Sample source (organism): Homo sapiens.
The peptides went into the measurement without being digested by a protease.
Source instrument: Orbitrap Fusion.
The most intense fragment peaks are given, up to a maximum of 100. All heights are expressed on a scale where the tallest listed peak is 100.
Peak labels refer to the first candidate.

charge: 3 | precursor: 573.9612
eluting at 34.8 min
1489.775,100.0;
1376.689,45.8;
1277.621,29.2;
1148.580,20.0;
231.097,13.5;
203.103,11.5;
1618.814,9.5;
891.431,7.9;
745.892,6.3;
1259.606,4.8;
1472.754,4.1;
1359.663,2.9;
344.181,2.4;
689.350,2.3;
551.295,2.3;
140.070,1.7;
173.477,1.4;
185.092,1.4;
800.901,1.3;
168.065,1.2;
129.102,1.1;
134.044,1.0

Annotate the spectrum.
551.30 → y4
891.43 → y8
1148.58 → y10
1277.62 → y11
1376.69 → y12
1489.78 → y13
1618.81 → y14
231.10 → b2
344.18 → b3
1259.61 → y11-18
1359.66 → y12-17
1472.75 → y13-17
800.90 → y14-18^2+
203.10 → a2

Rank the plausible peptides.
TELVETRPAGDRTFQ - 99%

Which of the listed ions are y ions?
y4, y8, y10, y11, y12, y13 and y14.

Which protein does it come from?
HLA class I histocompatibility antigen, B alpha chain (HLA-B, P01889), residues 252 to 266.

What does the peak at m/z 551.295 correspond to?
The m/z 551.295 peak is y4, meaning the last 4 residues (RTFQ), charge 1+.